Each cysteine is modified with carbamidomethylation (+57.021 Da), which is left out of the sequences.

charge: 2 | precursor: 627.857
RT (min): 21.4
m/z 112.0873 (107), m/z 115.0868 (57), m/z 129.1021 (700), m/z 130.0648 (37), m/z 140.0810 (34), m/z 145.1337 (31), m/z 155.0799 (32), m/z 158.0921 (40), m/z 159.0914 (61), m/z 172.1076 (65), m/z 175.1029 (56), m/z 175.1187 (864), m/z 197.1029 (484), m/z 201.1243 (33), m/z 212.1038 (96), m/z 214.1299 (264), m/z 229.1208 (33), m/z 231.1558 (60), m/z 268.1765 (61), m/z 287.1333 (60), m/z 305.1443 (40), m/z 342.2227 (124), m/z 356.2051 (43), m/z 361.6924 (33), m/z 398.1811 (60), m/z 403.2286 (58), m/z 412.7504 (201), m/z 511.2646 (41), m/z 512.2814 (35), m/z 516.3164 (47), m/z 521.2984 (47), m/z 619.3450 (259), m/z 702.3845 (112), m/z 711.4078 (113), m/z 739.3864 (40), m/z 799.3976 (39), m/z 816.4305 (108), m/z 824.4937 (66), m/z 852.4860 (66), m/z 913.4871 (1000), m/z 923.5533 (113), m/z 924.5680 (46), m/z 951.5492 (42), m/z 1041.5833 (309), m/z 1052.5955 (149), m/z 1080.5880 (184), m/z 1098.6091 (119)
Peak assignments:
Imm-R-NH3: 112.0873
y1-NH3: 158.0921
Imm-W: 159.0914
y1: 175.1187
b2-NH3: 197.1029
internal-PN: 212.1038
b2: 214.1299
y2-NH3: 287.1333
b3: 342.2227
b6-NH3(2+): 361.6924
internal-PNW: 398.1811
y3: 403.2286
internal-PNWL: 511.2646
y8-H2O(2+): 512.2814
y4: 516.3164
y8(2+): 521.2984
parent-NH3(2+): 619.3450
y5: 702.3845
a6: 711.4078
b6: 739.3864
y6-NH3: 799.3976
y6: 816.4305
b7: 852.4860
y7: 913.4871
a8: 923.5533
b8: 951.5492
y8: 1041.5833
a9: 1052.5955
b9: 1080.5880
Best match: GRKPNWLVER
Probability: 99%
Not ruled out: none
Modifications: none
Calculated mass: 1253.6993 Da
Bond coverage: 8 of 9
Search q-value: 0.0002
Neutral mass: 1253.699 Da
Order not fixed by the main ion series: G1-R2

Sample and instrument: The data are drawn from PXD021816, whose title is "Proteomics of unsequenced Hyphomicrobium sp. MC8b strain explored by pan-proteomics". This one is from Hyphomicrobium sp. MC8b. Differential label-free shotgun proteomics of the unsequenced dichloromethane-degrading bacterium Hyphomicrobium sp. MC8b grown with dichloromethane or methanol as sole carbon source (five biological replicates each in the study), searched against a pan-proteome database of 13 Hyphomicrobium genomes. The aim was to identify proteins needed for dichloromethane degradation, notably the DcmA dehalogenase. Experimental condition: strain: MC8b; material: cells; medium: mineral minimal medium; time: exponential phase; genome: PRJEB40967. Digestion was done with trypsin. Note that the instrument was Q Exactive HF.